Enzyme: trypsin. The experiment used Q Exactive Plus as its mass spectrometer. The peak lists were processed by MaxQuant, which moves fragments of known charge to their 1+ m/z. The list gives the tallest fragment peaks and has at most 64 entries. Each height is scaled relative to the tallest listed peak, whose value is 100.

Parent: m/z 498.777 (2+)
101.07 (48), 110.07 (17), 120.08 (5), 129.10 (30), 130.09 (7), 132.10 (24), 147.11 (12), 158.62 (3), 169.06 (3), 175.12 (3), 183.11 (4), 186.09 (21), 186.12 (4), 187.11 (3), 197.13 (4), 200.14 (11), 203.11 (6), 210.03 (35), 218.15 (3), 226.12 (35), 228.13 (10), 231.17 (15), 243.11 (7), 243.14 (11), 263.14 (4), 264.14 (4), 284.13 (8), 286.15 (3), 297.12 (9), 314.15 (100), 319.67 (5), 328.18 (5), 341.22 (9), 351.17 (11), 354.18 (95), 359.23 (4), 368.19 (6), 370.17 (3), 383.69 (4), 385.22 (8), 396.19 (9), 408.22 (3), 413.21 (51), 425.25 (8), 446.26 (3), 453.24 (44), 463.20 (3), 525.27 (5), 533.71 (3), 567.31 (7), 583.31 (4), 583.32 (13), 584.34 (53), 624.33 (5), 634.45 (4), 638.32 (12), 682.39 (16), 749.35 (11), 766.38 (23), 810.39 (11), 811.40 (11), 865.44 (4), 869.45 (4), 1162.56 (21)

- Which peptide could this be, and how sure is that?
  #1 ANQVPQQVL (confidence 99%)

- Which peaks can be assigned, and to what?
  101.07: Q immonium, 132.10: y1, 169.06: b2-NH3, 186.09: b2, 231.17: y2, 286.15: a3, 297.12: b3-NH3, 314.15: b3, 341.22: y3-H2O, 354.18: internal PQQ, 359.23: y3, 385.22: a4, 396.19: b4-NH3, 413.21: b4, 453.24: internal QVPQ, 567.31: y5-NH3, 584.34: y5, 638.32: b6, 749.35: b7-NH3, 766.38: b7